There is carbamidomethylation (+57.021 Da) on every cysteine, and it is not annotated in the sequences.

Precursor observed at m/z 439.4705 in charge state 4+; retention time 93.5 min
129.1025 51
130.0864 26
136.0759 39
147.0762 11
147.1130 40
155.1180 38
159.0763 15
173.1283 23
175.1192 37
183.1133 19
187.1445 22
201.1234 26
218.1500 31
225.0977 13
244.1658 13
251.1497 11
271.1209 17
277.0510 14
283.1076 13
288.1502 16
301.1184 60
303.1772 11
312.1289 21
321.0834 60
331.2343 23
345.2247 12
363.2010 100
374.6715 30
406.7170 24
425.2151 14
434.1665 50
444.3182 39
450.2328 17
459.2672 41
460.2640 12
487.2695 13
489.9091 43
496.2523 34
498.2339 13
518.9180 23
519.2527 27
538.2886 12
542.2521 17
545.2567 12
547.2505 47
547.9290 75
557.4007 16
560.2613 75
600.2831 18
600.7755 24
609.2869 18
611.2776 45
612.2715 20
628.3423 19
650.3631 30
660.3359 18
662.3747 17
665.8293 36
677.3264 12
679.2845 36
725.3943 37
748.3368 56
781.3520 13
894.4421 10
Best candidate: LSSHLQNNIHDFSSR
Match probability: 0.99
Chemical formula: C74H115N25O25; Theoretical neutral mass: 1753.8496 Da; Error: +1.9 ppm; Share of listed intensity explained: 33%; Backbone bonds with an ion: 11 of 14; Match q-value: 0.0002; Precursor neutral mass: 1753.853 Da
Ions assigned: [(175.1192, "y1"), (496.2523, "y4"), (611.2776, "y5"), (748.3368, "y6"), (374.6715, "y6++"), (545.2567, "y9++"), (609.2869, "y10++"), (665.8293, "y11++"), (489.9091, "y12+++"), (518.9180, "y13+++"), (547.9290, "y14+++"), (201.1234, "b2"), (425.2151, "b4"), (894.4421, "b8"), (600.2831, "y10-H2O++"), (600.7755, "y10-NH3++"), (183.1133, "b2-H2O"), (173.1283, "a2"), (312.1289, "internal SSH"), (519.2527, "y13+++ iso1")]

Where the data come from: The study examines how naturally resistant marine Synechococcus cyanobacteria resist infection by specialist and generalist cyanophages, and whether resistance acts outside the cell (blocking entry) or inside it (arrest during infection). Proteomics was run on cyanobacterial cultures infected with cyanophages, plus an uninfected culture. Digestion was done with trypsin. Mass spectrometer Q Exactive, fragmentation HCD.